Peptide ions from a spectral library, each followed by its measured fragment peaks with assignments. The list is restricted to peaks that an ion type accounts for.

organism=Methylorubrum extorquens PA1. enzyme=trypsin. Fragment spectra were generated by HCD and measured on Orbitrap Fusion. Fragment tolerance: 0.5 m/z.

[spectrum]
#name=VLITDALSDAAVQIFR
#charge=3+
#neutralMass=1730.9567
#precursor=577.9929
│ M/Z │ RelativeIntensity │ Annotation │
│ 563.33 │ 100 │ y4 │
│ 662.44 │ 71 │ y5 │
│ 733.52 │ 48 │ y6 │
│ 435.24 │ 39 │ y3 │
│ 185.15 │ 32 │ a2 │
│ 213.13 │ 32 │ b2 │
│ 613.38 │ 27 │ b6 │
│ 1006.59 │ 22 │ y9 │
│ 322.14 │ 22 │ y2 │
│ 804.51 │ 21 │ y7 │
│ 663.48 │ 19 │ y5 iso1 │
│ 564.27 │ 17 │ y4 iso1 │
│ 175.08 │ 16 │ y1 │
│ 919.53 │ 14 │ y8 │
│ 500.36 │ 14 │ b10 2+ │
│ 546.38 │ 12 │ y4-NH3 │
│ 726.41 │ 12 │ b7 │
│ 514.35 │ 11 │ a5 │
│ 734.49 │ 10 │ y6 iso1 │
│ 928.60 │ 10 │ b9 │
│ 585.20 │ 9 │ b12 2+ │
│ 595.36 │ 9 │ b6-H2O │
│ 999.60 │ 8 │ b10 │
│ 1007.69 │ 7 │ y9 iso1 │
│ 326.27 │ 6 │ b3 │
│ 910.51 │ 5 │ b9-H2O │
│ 524.29 │ 5 │ b5-H2O │
│ 436.31 │ 5 │ y3 iso1 │
│ 1119.75 │ 5 │ y10 │
│ 305.17 │ 5 │ y2-NH3 │
│ 614.26 │ 4 │ b6 iso1 │
Match confidence: near certain

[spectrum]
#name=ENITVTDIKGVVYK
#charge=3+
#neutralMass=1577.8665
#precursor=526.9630
│ M/Z │ RelativeIntensity │ Annotation │
│ 612.07 │ 100 │ y11 2+ │
│ 511.92 │ 89 │ y9 2+ │
│ 561.22 │ 63 │ y10 2+ │
│ 403.86 │ 53 │ y7 2+ │
│ 129.14 │ 31 │ y1-H2O │
│ 147.27 │ 28 │ y1 │
│ 310.10 │ 27 │ y2 │
│ 136.16 │ 27 │ immonium Y │
│ 1022.68 │ 26 │ y9 │
│ 565.47 │ 24 │ y5 │
│ 244.19 │ 24 │ b2 │
│ 921.57 │ 23 │ y8 │
│ 547.33 │ 18 │ y5-H2O │
│ 693.59 │ 18 │ y6 │
Match confidence: near certain

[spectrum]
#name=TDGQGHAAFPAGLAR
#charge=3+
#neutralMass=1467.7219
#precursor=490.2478
│ M/Z │ RelativeIntensity │ Annotation │
│ 584.46 │ 100 │ y6 │
│ 487.33 │ 62 │ y5 │
│ 292.74 │ 56 │ y6 2+ │
│ 416.23 │ 55 │ y4 │
│ 120.21 │ 40 │ immonium F │
│ 626.95 │ 38 │ y13 2+ │
│ 873.67 │ 26 │ y9 │
│ 802.50 │ 20 │ y8 │
│ 885.49 │ 20 │ b9 │
│ 585.48 │ 20 │ y6 iso1 │
│ 731.52 │ 19 │ y7 │
│ 217.09 │ 19 │ b2 │
│ 175.11 │ 17 │ y1 │
│ 684.44 │ 16 │ y14 2+ │
│ 189.11 │ 16 │ a2 │
│ 417.33 │ 15 │ y4 iso1 │
│ 566.44 │ 11 │ y6-H2O │
│ 229.21 │ 9 │ y2-NH3 │
│ 803.44 │ 8 │ y8 iso1 │
│ 874.66 │ 7 │ y9 iso1 │
│ 675.37 │ 7 │ y14-H2O 2+ │
Match confidence: near certain

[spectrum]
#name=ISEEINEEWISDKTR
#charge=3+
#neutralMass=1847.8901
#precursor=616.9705
│ M/Z │ RelativeIntensity │ Annotation │
│ 825.06 │ 100 │ y13 2+ │
│ 606.38 │ 91 │ y5 │
│ 868.39 │ 78 │ y14 2+ │
│ 719.53 │ 59 │ y6 │
│ 639.34 │ 57 │ y10 2+ │
│ 695.98 │ 54 │ y11 2+ │
│ 760.45 │ 44 │ y12 2+ │
│ 173.14 │ 42 │ a2 │
│ 201.24 │ 35 │ b2 │
│ 1277.59 │ 35 │ y10 │
│ 905.65 │ 31 │ y7 │
│ 175.08 │ 30 │ y1 │
│ 159.14 │ 22 │ immonium W │
│ 1034.56 │ 21 │ y8 │
│ 404.31 │ 21 │ y3 │
│ 183.17 │ 16 │ b2-H2O │
│ 669.43 │ 15 │ b6-NH3 │
│ 1163.54 │ 13 │ y9 │
│ 1130.62 │ 13 │ b9 │
Match confidence: near certain

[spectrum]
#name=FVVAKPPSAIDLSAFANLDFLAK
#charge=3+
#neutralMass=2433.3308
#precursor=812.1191
│ M/Z │ RelativeIntensity │ Annotation │
│ 219.14 │ 100 │ a2 │
│ 120.19 │ 93 │ immonium F │
│ 247.25 │ 92 │ b2 │
│ 563.42 │ 89 │ b11 2+ │
│ 1038.57 │ 54 │ y9 │
│ 619.97 │ 51 │ b12 2+ │
│ 593.17 │ 48 │ y5 │
│ 1039.66 │ 40 │ y9 iso1 │
│ 891.67 │ 39 │ y8 │
│ 129.22 │ 38 │ y1-H2O │
│ 1125.90 │ 36 │ b11 │
│ 218.22 │ 32 │ y2 │
│ 1109.75 │ 30 │ y10 │
│ 417.27 │ 30 │ b4 │
│ 820.48 │ 30 │ y7 │
│ 1196.70 │ 29 │ y11 │
│ 879.54 │ 29 │ b9-H2O │
│ 346.16 │ 28 │ b3 │
│ 897.64 │ 27 │ b9 │
│ 478.33 │ 26 │ y4 │
│ 545.40 │ 21 │ b5 │
│ 821.44 │ 20 │ y7 iso1 │
│ 730.24 │ 19 │ y21 3+ │
Match confidence: near certain